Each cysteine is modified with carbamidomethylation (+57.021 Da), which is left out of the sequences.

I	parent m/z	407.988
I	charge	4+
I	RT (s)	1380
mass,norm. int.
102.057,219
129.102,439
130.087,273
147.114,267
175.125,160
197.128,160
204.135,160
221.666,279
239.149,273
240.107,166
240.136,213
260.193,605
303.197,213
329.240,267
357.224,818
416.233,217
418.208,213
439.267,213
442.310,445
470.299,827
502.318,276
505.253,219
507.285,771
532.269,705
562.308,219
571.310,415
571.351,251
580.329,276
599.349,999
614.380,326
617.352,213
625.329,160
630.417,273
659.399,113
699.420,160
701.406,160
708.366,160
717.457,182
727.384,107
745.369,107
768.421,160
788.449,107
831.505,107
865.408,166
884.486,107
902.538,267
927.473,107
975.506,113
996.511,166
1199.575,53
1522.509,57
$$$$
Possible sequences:
* VRTLEQANSKLELK (0.99)
Modifications: none; Explained intensity: 46%; Measured neutral mass: 1627.923 Da
Peak assignments:
- imm(E), 102.057
- y1-H2O, 129.102
- y1-NH3, 130.087
- y1, 147.114
- b2-NH3, 239.149
- y2, 260.193
- b3, 357.224
- y4, 502.318
- y9-NH3(2+), 507.285
- y10-H2O(2+), 571.310
- y10(2+), 580.329
- b5, 599.349
- y5, 630.417
- y6, 717.457
- y7, 831.505
- y8, 902.538

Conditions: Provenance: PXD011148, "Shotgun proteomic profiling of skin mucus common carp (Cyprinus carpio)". The biological material was derived from Cyprinus carpio. Conditions of this sample: material: skin mucus; treatment: Ichthyophthirius multifiliis exposure by cohabitation; time: 9 days post-exposure; group: exposed 9 days. Peptides were produced with trypsin as the protease. Data acquired on TripleTOF 5600.